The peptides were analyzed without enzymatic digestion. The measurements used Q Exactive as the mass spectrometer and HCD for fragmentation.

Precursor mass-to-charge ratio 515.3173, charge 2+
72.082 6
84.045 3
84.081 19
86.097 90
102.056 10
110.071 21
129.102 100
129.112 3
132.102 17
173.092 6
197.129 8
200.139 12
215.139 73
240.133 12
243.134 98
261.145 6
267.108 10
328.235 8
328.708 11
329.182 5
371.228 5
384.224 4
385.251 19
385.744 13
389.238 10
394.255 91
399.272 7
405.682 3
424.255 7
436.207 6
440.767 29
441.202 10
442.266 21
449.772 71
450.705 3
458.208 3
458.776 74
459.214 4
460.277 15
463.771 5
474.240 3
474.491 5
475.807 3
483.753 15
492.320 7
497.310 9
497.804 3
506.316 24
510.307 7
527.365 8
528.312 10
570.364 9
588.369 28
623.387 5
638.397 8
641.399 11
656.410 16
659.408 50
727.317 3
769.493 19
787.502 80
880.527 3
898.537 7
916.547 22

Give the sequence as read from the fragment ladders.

The uncharged mass of the precursor at m/z 515.3173 (2+) is 1028.620 Da.

y ions in order from the C-terminus, measured from water plus a proton (19.018):
y1 132.102: +113.084 = L/I
y2 261.145: +129.043 = E
y3 389.238: +128.093 = K
y4 460.277: +71.039 = A
y5 588.369: +128.092 = K
y6 659.408: +71.039 = A
y7 787.502: +128.094 = K
y8 916.547: +129.045 = E
Gap between the last y ion and the whole peptide (MH+): 113.08 = L/I

b ladder, starting at 1.007 for a proton, read from the N-terminus:
b2 243.134: +242.127 = a gap (could be E + L/I, or K + N, in either order)
b3 371.228: +128.094 = K
b4 442.266: +71.038 = A
b5 570.364: +128.098 = K
b6 641.399: +71.035 = A
b7 769.493: +128.094 = K
b8 898.537: +129.044 = E
From the last b ion up to MH+ less water: 113.08 = L/I

Peptide match LEKAKAKEL; calc. mass 1028.623 Da. The mass differences alone cannot distinguish L from I.

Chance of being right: 99%
Peaks accounted for: 84.045 Imm-E-H2O; 84.081 Imm-K-NH3; 86.097 Imm-L/I; 102.056 Imm-E; 132.102 y1; 200.139 KA internal; 215.139 a2; 243.134 b2; 261.145 y2; 328.235 KAK internal; 329.182 EKA internal; 371.228 b3; 385.251 b7 2+; 385.744 y7-NH3 2+; 389.238 y3; 394.255 y7 2+; 399.272 KAKA internal; 424.255 b4-H2O; 440.767 b8-H2O 2+; 442.266 b4; 449.772 b8 2+; 458.776 y8 2+; 460.277 y4; 506.316 precursor-H2O 2+; 570.364 b5; 588.369 y5; 623.387 b6-H2O; 641.399 b6; 659.408 y6; 769.493 b7; 787.502 y7; 880.527 b8-H2O; 898.537 b8; 916.547 y8